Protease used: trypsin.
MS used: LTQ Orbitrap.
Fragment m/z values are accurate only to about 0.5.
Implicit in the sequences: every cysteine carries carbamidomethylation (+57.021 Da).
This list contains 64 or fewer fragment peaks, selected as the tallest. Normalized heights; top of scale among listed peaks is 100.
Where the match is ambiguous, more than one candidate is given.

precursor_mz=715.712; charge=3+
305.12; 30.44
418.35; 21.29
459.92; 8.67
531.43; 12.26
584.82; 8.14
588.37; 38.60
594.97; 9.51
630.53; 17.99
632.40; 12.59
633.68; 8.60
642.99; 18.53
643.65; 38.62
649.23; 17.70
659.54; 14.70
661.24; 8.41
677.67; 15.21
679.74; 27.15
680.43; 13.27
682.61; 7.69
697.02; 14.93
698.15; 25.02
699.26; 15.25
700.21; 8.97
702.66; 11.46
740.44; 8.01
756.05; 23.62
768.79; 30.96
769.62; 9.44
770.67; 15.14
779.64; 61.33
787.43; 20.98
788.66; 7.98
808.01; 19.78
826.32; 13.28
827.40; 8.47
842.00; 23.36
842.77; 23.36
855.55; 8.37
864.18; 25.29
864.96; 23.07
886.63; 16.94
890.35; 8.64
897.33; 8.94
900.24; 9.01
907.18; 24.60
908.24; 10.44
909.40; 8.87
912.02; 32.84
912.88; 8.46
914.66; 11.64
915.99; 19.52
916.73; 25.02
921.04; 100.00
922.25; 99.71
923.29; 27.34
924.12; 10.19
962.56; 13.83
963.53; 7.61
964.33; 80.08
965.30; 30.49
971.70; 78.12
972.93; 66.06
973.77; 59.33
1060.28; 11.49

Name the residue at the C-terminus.
Lysine (K).

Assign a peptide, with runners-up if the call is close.
SINPDEAVAYGAAVQAGLLTGK
How sure: confident, 99%

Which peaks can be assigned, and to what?
| m/z | ion |
|---|---|
| 305.12 | y3 |
| 418.35 | y4 |
| 531.43 | y5 |
| 588.37 | y6 |
| 594.97 | b12^2 |
| 630.53 | b13^2 |
| 659.54 | y7 |
| 679.74 | b14^2 |
| 779.64 | b16^2 |
| 787.43 | y8 |
| 808.01 | b17^2 |
| 826.32 | b8 |
| 827.40 | b8 iso1 |
| 886.63 | y9 |
| 897.33 | b9 |
| 912.02 | b19-18^2 |
| 915.99 | y19^2 |
| 921.04 | b19^2 |
| 971.70 | b20^2 |
| 1060.28 | b10 |

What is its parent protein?
non-chaperonin molecular chaperone ATPase (LEL_01216, A0A168KGV0, Akanthomyces lecanii), residues 366 to 387.

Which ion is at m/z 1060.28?
m/z 1060.28 corresponds to b10, i.e. the first 10 residues (SINPDEAVAY), charge 1+.

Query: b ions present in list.
b8, b9, b10, b12, b13, b14, b16, b17, b19 and b20.

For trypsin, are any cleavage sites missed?
No missed cleavages.